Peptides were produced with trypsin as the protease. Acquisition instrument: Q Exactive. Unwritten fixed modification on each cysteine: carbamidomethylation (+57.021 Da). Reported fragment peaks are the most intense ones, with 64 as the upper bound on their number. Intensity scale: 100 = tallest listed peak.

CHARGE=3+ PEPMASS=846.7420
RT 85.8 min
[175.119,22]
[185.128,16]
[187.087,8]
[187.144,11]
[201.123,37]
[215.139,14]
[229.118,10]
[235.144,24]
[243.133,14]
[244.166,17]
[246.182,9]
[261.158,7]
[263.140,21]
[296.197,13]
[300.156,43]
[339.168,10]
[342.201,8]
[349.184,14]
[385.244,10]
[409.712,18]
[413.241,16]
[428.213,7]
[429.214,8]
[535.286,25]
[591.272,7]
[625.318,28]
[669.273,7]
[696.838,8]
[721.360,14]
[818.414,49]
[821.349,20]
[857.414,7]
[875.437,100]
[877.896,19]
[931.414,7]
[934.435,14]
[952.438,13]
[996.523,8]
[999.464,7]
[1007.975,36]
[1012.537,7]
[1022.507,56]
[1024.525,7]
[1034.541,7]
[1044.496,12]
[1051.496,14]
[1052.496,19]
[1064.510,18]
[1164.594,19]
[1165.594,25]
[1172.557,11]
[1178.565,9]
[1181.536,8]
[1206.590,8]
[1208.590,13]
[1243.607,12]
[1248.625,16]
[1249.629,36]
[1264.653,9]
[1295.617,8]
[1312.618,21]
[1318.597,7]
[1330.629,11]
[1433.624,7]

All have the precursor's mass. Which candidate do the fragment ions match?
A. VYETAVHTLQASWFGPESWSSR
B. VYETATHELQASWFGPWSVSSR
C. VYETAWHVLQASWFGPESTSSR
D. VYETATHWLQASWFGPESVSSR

VYETATHELQASWFGPWSVSSR, choice B. How many b and y ions match? 4 for A, 16 for B, 3 for C and 5 for D.

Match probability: 0.99
Identified fragments: y1 = 175.119, int. EL-CO = 215.139, a2 = 235.144, int. EL = 243.133, b2 = 263.140, y3 = 349.184, y7 2+ = 409.712, y8-H2O 2+ = 429.214, y5 = 535.286, y6 = 721.360, y7 = 818.414, y8 = 875.437, b8 = 931.414, y9 = 1022.507, b9 = 1044.496, b10 = 1172.557, y10 = 1208.590, b11 = 1243.607, y11 = 1295.617, b12-H2O = 1312.618, b12 = 1330.629